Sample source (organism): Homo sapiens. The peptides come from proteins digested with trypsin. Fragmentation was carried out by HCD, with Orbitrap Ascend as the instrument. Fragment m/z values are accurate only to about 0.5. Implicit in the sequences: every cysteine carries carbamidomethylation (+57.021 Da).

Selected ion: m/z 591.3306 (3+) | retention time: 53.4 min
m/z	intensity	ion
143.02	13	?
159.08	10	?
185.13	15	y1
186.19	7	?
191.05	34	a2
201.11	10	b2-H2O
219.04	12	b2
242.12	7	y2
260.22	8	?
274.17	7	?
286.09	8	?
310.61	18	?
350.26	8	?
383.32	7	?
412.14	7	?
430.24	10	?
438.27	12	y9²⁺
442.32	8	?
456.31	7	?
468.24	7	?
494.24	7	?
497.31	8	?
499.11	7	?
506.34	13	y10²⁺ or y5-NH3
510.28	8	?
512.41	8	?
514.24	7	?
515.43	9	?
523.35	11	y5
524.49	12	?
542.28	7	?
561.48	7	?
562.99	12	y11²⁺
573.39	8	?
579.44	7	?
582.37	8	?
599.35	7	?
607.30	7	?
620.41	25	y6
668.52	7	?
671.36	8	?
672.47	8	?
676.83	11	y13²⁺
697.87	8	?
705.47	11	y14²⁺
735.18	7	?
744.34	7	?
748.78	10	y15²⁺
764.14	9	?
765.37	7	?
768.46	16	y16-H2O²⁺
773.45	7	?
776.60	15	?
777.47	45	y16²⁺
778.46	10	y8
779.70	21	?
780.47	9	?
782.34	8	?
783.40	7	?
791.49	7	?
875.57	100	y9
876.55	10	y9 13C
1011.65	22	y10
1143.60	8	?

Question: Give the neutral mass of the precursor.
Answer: Mass (neutral) 1770.970 Da, computed as (m/z − 1.00728) × 3.

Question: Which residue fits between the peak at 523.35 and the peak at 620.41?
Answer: The step is 97.06; proline (P) has residue mass 97.05 and matches it.

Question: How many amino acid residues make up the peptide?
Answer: A total of 18 residues.

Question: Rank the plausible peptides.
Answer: AFGSGIDIK(+8)PGTPPIAGR(+10)
Reliability: 0.99

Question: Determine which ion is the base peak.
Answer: The peak at m/z 875.57 is y9: the last 9 residues (PGTPPIAGR), charge 1+.

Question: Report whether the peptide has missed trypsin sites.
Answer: Count: 0.

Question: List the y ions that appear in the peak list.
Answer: y1, y2, y5, y6, y8, y9, y10, y11, y13, y14, y15 and y16.

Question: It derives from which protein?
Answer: Protein PRRC2C (PRRC2C, Q9Y520), residues 2662 to 2679.